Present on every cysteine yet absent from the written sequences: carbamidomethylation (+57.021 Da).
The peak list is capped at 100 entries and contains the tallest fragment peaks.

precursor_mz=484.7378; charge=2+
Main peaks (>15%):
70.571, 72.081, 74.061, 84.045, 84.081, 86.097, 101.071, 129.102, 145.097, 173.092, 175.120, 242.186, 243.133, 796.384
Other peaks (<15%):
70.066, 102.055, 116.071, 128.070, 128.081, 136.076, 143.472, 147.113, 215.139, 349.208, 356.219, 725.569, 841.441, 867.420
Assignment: TAENGFTTK
Chance of being right: 99%
Modifications: none; Elemental formula: C41H65N11O16; Monoisotopic mass: 967.4611 Da; Precursor mass error: -0.0 ppm; Bonds covered: 4 of 8; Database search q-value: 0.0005; Precursor neutral mass: 967.461 Da
Interpreted peaks: y1 at 147.113, y3 at 349.208, y7 at 796.384, y8 at 867.420, b2 at 173.092, y1-H2O at 129.102, a1 at 74.061, a2 at 145.097, E-H2O immonium at 84.045, K-NH3 immonium at 84.081, E immonium at 102.055

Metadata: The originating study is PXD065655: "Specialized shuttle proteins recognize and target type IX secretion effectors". Species: Flavobacterium johnsoniae. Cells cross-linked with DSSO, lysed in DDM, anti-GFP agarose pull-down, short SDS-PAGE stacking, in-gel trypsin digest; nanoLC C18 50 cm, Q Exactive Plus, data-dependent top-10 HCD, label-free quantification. Experimental condition: strain: CJ1827 (streptomycin-resistant derivative of ATCC 17061); material: cell lysate; medium: Casitone Yeast Extract (CYE); extract: anti-GFP co-immunoprecipitation after DSSO cross-linking. Digest: trypsin. Analysis was carried out on Q Exactive Plus. Fragment peaks have been charge-reduced to 1+ wherever their charge could be determined.